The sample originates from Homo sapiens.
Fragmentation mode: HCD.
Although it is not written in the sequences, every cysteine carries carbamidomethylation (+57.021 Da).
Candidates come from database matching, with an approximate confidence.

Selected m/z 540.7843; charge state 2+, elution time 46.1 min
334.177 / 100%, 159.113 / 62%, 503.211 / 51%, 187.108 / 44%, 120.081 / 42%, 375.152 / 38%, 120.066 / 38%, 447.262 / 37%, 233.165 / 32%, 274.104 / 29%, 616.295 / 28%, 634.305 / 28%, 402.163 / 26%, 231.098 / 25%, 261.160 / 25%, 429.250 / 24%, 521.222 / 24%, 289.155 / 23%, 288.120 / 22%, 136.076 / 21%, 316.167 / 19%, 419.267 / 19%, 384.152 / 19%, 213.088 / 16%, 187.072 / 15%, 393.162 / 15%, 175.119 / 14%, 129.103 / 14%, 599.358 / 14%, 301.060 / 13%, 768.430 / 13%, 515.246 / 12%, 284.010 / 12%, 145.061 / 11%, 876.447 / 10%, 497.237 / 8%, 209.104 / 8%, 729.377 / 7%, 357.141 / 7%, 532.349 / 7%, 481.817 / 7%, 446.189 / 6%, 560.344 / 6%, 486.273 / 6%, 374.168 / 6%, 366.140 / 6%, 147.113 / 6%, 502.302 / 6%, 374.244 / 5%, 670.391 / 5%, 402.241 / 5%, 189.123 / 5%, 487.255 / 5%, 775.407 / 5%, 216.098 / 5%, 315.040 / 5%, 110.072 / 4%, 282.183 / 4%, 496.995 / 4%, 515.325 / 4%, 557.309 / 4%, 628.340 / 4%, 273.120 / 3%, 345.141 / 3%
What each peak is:
  120.066 y1
  393.162 y4
  521.222 y6
  634.305 y7
  187.108 b2
  334.177 b3
  447.262 b4
  560.344 b5
  231.098 y2-18
  288.120 y3-18
  375.152 y4-18
  446.189 y5-18
  503.211 y6-18
  616.295 y7-18
  729.377 y8-18
  876.447 y9-18
  316.167 b3-18
  429.250 b4-18
  599.358 b6-18
  670.391 b7-18
  159.113 a2
  419.267 a4
  532.349 a5
  145.061 internal SG
  187.072 internal GE
  216.098 internal GAS
  233.165 internal FI-28
  261.160 internal FI
  273.120 internal GASG
  274.104 internal SGE
  345.141 internal ASGE
  374.244 internal FIL
  120.081 imm F
Possible identities: {"SVFILGASGET": "99%"}
Theoretical neutral mass: 1079.5499 Da
Bonds covered: 6 of 10
Protein match: Protein HTATIP2 (HTATIP2, Q9BUP3)
Location: 20-30
Organism: Homo sapiens
Precursor neutral mass: 1079.554 Da
Order taken from the database: S1-V2, G6-A7, S8-E10